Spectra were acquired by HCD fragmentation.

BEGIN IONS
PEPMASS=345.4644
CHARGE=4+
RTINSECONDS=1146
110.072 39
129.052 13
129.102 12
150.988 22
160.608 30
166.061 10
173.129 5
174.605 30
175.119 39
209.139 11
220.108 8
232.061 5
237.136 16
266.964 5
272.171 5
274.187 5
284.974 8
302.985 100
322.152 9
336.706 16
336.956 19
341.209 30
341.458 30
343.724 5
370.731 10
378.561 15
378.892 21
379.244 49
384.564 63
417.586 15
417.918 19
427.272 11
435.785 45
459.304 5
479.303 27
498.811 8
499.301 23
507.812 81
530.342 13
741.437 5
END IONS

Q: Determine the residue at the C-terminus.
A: Arginine, symbol R.

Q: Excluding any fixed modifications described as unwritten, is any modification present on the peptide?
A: No reportable modification.

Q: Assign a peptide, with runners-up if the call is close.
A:
1. KVHGSLARAGKVR, firm

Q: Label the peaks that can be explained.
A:
- 110.072: imm H
- 174.605: b3-NH3++
- 175.119: y1+
- 209.139: internal VH-CO
- 237.136: internal VH
- 274.187: y2+
- 341.209: p-NH3++++
- 341.458: p-NH3++++ 13C
- 343.724: y6++
- 370.731: y7-NH3++
- 379.244: y7++
- 384.564: y11+++
- 417.586: y12+++
- 417.918: y12+++ 13C
- 427.272: y8-NH3++
- 435.785: y8++
- 459.304: y4+
- 479.303: y9++
- 498.811: y10-H2O++
- 499.301: y10-NH3++
- 507.812: y10++
- 530.342: y5+